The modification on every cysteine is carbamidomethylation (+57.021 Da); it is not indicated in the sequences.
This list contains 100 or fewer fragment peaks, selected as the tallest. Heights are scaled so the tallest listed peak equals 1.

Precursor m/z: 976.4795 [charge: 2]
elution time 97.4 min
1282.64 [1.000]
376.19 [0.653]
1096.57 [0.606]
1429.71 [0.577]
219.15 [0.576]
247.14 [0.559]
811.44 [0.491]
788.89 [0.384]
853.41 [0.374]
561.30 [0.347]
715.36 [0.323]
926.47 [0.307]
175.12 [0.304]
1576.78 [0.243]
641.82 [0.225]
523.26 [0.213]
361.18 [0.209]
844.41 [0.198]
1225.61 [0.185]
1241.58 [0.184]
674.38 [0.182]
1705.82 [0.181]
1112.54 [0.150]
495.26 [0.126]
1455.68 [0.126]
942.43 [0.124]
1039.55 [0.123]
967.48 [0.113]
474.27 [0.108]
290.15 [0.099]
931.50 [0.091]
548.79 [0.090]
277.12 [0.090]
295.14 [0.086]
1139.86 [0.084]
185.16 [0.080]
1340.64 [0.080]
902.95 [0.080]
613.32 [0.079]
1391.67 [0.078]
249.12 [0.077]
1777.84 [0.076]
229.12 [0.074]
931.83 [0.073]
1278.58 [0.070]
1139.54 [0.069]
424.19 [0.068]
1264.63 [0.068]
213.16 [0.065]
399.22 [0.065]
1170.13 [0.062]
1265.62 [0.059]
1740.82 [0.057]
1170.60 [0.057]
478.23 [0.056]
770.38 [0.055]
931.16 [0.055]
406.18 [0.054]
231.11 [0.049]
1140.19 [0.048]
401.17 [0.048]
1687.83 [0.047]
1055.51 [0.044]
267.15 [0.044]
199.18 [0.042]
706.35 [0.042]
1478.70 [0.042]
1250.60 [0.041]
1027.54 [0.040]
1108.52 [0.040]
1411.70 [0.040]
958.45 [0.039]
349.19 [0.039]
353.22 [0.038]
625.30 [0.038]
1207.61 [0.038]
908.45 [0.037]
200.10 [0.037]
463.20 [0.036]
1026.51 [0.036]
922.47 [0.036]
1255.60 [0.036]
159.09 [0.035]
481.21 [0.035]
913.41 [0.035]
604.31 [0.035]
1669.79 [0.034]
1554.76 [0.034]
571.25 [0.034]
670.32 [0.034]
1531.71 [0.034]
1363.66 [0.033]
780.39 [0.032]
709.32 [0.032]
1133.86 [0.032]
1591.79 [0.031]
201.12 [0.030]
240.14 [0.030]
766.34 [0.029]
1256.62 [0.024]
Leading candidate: FVEFFGEGLDHLSLADR
Chance of being right: 0.99
Competing matches: none in contention
Monoisotopic mass: 1950.9476 Da | Precursor error: -1.6 ppm | Share of listed intensity explained: 80% | Cleavages seen: 16 of 16 | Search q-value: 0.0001
Fragment ions:
175.12	y1
290.15	y2
361.18	y3
474.27	y4
561.30	y5
674.38	y6
811.44	y7
926.47	y8
1039.55	y9
1096.57	y10
548.79	y10^2
1225.61	y11
613.32	y11^2
1282.64	y12
641.82	y12^2
1429.71	y13
715.36	y13^2
1576.78	y14
788.89	y14^2
1705.82	y15
853.41	y15^2
902.95	y16^2
247.14	b2
376.19	b3
523.26	b4
670.32	b5
913.41	b8
1278.58	b11
1391.67	b12
1478.70	b13
1591.79	b14
1777.84	b16
908.45	y8-H2O
1207.61	y11-H2O
604.31	y11-H2O^2
1264.63	y12-H2O
1265.62	y12-NH3
1411.70	y13-H2O
706.35	y13-H2O^2
844.41	y15-H2O^2
219.15	a2
495.26	a4
1363.66	a12
967.48	parent-H2O^2
201.12	internal LS
229.12	internal VE
249.12	internal EF-CO
267.15	internal FF-CO
277.12	internal EF
295.14	internal FF
406.18	internal EFF-H2O
424.19	internal EFF
481.21	internal EFFG

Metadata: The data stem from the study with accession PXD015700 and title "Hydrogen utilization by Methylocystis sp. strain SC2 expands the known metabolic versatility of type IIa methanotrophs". Sample: Methylocystis hydrogenophila. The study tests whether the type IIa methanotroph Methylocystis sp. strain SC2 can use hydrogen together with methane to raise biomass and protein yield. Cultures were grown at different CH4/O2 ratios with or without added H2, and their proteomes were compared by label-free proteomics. Conditions of this sample: strain: SC2; material: cells. Proteins were digested with trypsin. The experiment used Q Exactive as its mass spectrometer.